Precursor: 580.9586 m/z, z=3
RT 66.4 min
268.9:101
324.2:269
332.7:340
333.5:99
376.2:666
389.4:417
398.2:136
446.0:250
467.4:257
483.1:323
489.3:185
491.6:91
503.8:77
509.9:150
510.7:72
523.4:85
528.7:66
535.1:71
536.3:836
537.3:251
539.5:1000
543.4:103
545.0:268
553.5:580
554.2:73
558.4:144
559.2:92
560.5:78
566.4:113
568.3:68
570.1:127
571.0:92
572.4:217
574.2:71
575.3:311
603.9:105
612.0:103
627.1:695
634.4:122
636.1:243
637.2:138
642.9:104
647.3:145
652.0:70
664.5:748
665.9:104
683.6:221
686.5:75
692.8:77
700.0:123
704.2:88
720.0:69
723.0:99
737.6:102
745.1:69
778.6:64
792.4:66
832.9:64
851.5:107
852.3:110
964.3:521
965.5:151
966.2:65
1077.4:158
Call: NDC[Carbamidomethyl]VFSQLLQC[Carbamidomethyl]K[TMT6plex]
Estimated probability: 0.99
Modifications: carbamidomethylation on C3, carbamidomethylation on C11 and a TMT 6/10/11-plex tag on K12
Theoretical neutral mass: 1739.8538 Da
Precursor error: +0.1 ppm
Protein match: Rabankyrin-5 (Ankfy1, Q810B6)
Organism: Mus musculus
Neutral mass: 1739.854 Da
Residues the ladder does not order: N1-V4
Identified fragments: y2^2+ = 268.9 | y3^2+ = 332.7 | y1 = 376.2 | y4^2+ = 389.4 | y5^2+ = 446.0 | b8^2+ = 483.1 | y6^2+ = 509.9 | y2 = 536.3 | y2 isotope = 537.3 | b9^2+ = 539.5 | y7^2+ = 553.5 | parent-H2O^3+ = 575.3 | y8^2+ = 627.1 | b5 = 636.1 | y3-NH3 = 647.3 | y3 = 664.5 | b11^2+ = 683.6 | b7 = 851.5 | b8 = 964.3 | b8 isotope = 965.5 | b9 = 1077.4

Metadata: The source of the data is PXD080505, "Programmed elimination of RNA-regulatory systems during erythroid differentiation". Organisms in this study: Homo sapiens and Mus musculus. The sample: material: sorted blood reticulocytes; method: TMT multiplexed, SPS-MS3 with FAIMS; fraction: BPRP fraction 07. Peptides were produced with trypsin as the protease. The technique used to fragment the peptides was CID. The fragment scans are low resolution (about ±0.5 m/z).